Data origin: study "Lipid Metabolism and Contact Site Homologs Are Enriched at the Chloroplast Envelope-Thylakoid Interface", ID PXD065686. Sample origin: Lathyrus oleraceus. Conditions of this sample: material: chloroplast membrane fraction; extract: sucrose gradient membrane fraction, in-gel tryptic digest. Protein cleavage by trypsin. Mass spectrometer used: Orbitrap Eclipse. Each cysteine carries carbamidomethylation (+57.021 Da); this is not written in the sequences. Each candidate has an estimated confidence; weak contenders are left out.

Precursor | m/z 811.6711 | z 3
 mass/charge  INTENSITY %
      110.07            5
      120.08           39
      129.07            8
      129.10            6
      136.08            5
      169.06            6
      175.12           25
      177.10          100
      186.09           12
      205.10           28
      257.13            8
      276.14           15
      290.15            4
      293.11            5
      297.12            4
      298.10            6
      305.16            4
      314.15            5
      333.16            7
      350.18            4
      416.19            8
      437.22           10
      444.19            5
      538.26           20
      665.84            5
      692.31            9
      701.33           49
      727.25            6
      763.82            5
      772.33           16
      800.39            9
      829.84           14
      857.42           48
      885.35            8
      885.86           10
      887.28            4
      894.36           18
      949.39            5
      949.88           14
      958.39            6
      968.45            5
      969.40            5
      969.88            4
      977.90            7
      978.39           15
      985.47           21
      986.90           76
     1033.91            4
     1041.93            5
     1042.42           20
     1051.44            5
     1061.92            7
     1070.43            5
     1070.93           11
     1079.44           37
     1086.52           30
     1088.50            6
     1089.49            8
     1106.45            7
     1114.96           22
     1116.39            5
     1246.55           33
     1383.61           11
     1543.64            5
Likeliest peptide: GFAGQGQEDCHCTQGVYTFDR
Certainty: almost certain, 99%
Alternative assignments: none in contention
Error: +0.2 ppm
Explained intensity: 90%
Backbone bonds with an ion: 19 of 20
Measured neutral mass: 2431.991 Da
Order taken from the database: G1-F2
Ion assignments: 177.10 (a2) | 986.90 (y16^2+) | 701.33 (y5) | 857.42 (y7) | 120.08 (F immonium) | 1079.44 (y18^2+) | 1246.55 (y10) | 1086.52 (y9) | 205.10 (b2) | 175.12 (y1) | 1114.96 (y19^2+) | 985.47 (y8) | 1042.42 (y17-17^2+) | 538.26 (y4) | 894.36 (y14^2+) | 772.33 (y12^2+) | 978.39 (y16-17^2+) | 276.14 (b3) | 829.84 (y13^2+) | 949.88 (y15-17^2+) | 186.09 (int GQ) | 1070.93 (y18-17^2+) | 1383.61 (y11) | 885.86 (y14-18^2+ isotope) | 437.22 (y3) | 692.31 (y11^2+) | 800.39 (y6) | 885.35 (y14-18^2+) | 257.13 (int AGQ) | 129.07 (int AG) | 333.16 (b4) | 977.90 (y16-18^2+) | 1106.45 (y19-17^2+) | 298.10 (int CH) | 958.39 (y15^2+) | 949.39 (y15-18^2+) | 1543.64 (y12) | 968.45 (y8-17) | 136.08 (Y immonium) | 1041.93 (y17-18^2+) | 444.19 (b5-17) | 314.15 (int QGQ) | 763.82 (y12-17^2+) | 1070.43 (y18-18^2+) | 110.07 (H immonium) | 305.16 (a4) | 290.15 (y2)